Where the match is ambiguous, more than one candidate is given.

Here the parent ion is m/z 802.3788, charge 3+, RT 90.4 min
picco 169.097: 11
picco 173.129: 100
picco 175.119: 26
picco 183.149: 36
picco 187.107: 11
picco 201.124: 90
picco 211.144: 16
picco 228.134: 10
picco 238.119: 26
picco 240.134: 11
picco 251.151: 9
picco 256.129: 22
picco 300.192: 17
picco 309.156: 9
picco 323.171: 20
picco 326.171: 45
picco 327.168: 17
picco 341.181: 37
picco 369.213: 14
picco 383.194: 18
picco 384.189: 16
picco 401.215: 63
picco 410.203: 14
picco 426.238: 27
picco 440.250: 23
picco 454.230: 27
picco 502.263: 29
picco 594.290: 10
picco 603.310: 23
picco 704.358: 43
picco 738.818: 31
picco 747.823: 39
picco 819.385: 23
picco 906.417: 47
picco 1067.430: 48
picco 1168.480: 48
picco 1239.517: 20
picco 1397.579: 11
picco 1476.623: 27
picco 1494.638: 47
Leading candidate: unidentified
Measured neutral mass: 2404.115 Da

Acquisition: Species listed for the study: Caenorhabditis elegans and Homo sapiens. Enzyme used for proteolysis: trypsin. Note that the data were acquired on Q Exactive HF with HCD fragmentation.